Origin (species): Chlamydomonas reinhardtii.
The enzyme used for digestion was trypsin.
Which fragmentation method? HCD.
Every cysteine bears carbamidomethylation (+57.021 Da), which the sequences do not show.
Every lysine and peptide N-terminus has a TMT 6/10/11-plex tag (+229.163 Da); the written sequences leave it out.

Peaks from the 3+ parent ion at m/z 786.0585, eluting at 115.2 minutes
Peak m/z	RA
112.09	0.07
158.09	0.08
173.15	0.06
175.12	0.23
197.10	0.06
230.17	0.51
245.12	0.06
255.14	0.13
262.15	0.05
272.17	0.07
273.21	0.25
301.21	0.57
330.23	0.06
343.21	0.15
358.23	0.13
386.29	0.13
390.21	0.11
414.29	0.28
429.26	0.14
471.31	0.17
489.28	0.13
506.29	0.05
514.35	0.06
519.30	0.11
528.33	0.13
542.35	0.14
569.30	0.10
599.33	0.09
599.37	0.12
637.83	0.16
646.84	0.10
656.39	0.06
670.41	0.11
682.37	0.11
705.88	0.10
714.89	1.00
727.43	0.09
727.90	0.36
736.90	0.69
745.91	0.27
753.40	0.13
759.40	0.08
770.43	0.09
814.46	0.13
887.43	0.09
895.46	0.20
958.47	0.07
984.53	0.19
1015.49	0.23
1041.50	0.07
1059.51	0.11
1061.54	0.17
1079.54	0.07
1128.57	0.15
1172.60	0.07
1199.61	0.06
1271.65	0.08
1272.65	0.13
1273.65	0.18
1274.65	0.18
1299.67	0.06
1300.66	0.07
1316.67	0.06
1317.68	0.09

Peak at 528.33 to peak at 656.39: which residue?
The spacing comes out at 128.06. That corresponds to glutamine (Q), residue mass 128.06.

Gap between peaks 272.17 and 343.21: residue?
They sit 71.04 apart, and that matches alanine (A) (residue mass 71.04).

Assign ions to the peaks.
175.12 is y1, 272.17 is y2, 343.21 is y3, 569.30 is y5, 895.46 is y8, 358.23 is b1, 429.26 is b2, 528.33 is b3, 656.39 is b4, 770.43 is b5, 984.53 is b7, 599.33 is b9^2, 158.09 is y1-17, 255.14 is y2-17, 1061.54 is y10-98, 1274.65 is y12-98, 637.83 is y12-98^2, 682.37 is b11-98^2, 330.23 is a1, 753.40 is prec-98^3, 112.09 is imm. R-17, 230.17 is tag ion

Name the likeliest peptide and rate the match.
QAVQNVDGRPS(+79.97)PTQPEAPR
ID confidence: 0.99

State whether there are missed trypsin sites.
It has none.

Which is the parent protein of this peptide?
1,3-beta-glucan synthase (CHLRE_03g198200v5, A0A2K3DYT3), residues 14 to 32.

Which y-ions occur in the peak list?
y1, y2, y3, y5 and y8.